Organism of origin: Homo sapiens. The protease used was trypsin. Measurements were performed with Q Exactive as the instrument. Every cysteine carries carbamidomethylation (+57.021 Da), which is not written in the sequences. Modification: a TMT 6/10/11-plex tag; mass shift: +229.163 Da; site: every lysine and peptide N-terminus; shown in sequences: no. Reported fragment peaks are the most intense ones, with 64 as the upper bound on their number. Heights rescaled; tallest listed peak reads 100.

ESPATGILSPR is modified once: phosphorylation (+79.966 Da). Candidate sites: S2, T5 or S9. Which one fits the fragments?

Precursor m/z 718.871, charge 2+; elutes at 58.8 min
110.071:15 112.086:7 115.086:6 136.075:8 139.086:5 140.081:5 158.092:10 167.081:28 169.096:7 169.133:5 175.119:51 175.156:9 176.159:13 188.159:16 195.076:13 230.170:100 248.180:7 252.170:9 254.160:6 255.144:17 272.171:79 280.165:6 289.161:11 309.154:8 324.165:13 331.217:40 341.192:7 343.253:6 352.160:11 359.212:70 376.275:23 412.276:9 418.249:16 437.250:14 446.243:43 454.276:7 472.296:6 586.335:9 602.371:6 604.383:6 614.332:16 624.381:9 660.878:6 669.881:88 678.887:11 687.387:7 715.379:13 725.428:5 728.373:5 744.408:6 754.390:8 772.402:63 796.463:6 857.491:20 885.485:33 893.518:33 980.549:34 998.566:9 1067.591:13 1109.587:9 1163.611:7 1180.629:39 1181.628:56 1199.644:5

What is seen for b5 at 715.379, b6 at 772.402 and b7 at 885.485 fits S9 and does not fit T5. b2 at 446.243, b6 at 772.402 and b7 at 885.485 can be explained by S9 but not by S2. Position of the modification: S9. Written out: ESPATGILS(ph)PR.

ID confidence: 99%
Peak annotations: immonium R-NH3 at 112.09, y1-NH3 at 158.09, internal-PA at 169.10, y1 at 175.12, cleaved tag at 230.17, y2-H2O at 254.16, y2-NH3 at 255.14, y2 at 272.17, y5-H2O^2 at 324.17, a1 at 331.22, y3-H3PO4 at 341.19, b1 at 359.21, a2 at 418.25, b2 at 446.24, y4-H3PO4 at 454.28, a4 at 586.34, b4 at 614.33, y6-H3PO4 at 624.38, parent-H3PO4^2 at 669.88, a5 at 687.39, b5 at 715.38, y7-H3PO4 at 725.43, a6 at 744.41, b6-H2O at 754.39, b6 at 772.40, y8-H3PO4 at 796.46, a7 at 857.49, b7 at 885.49, y9-H3PO4 at 893.52, b8 at 998.57, b9-H3PO4 at 1067.59